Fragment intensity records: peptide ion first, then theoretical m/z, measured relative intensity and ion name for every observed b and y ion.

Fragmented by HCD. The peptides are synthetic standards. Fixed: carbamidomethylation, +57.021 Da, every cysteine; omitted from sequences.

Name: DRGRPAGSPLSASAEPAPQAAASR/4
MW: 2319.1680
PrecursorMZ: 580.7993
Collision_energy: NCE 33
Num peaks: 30
175.119 4 y1
262.151 2 y2
333.188 4 y3
350.690 79 y7++
365.528 2 b11+++
386.209 3 y8++
399.204 3 b8++
404.225 10 y4
418.218 2 b13+++
434.735 12 y9++
475.262 29 y5
485.258 2 b4
504.273 19 b10++
517.262 1 b16+++
547.789 16 b11++
583.307 23 b12++
603.321 15 y6
626.823 32 b13++
653.348 5 b6
662.342 44 b14++
663.336 12 b21+++
700.374 81 y7
713.868 7 y15++
726.863 100 b15++
771.411 7 y8
775.390 7 b16++
797.401 15 b8
810.908 21 b17++
868.464 46 y9
997.506 2 y10

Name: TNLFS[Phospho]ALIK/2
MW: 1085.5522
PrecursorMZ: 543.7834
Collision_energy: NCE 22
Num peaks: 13
147.113 25 y1
216.098 100 b2
260.197 16 y2
329.182 45 b3
436.238 9 y7++
444.318 5 y4
476.250 5 b4
493.260 9 y8++
611.316 33 y5
758.385 51 y6
871.469 88 y7
940.454 4 b8
985.512 7 y8

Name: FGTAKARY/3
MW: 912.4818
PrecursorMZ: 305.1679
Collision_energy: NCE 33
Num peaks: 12
182.081 2 y1
205.097 5 b2
269.161 8 y4++
304.679 15 y5++
306.145 2 b3
338.182 10 y2
355.203 9 y6++
383.714 7 y7++
409.219 100 y3
537.314 73 y4
608.352 69 y5
709.399 2 y6